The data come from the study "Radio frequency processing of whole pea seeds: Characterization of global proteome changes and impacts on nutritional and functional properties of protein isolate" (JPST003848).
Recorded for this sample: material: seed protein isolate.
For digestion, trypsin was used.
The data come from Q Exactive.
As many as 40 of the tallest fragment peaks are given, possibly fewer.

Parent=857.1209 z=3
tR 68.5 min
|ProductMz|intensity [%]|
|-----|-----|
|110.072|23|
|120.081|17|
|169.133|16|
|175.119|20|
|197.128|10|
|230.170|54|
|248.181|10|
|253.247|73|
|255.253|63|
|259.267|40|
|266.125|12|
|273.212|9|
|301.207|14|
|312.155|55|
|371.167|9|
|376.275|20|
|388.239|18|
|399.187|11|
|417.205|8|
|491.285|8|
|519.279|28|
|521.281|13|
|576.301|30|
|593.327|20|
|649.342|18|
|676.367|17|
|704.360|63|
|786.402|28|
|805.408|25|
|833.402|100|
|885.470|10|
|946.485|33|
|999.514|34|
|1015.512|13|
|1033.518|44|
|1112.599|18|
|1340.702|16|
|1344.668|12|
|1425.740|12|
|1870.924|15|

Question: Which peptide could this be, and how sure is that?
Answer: (+229.16)-ASMGQELSPVDLINVHQFAQR, 0.99

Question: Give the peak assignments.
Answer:
b6: 833.402
b5: 704.360
int(PVD): 312.155
tag ion: 230.170
b8: 1033.518
y8: 999.514
b7: 946.485
b4: 576.301
y6: 786.402
b3: 519.279
a6: 805.408
imm. H: 110.072
y1: 175.119
y5: 649.342
y9: 1112.599
b2: 388.239
a5: 676.367
imm. F: 120.081
y11: 1340.702
int(PV-CO): 169.133
b1: 301.207
y4: 521.281
b8-H2O: 1015.512
int(HQ): 266.125
b11: 1344.668
int(SPVD): 399.187
int(PV): 197.128
y7: 885.470
a1: 273.212
a3: 491.285

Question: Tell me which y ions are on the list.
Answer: y1, y4, y5, y6, y7, y8, y9 and y11.

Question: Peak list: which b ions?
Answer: b1, b2, b3, b4, b5, b6, b7, b8 and b11.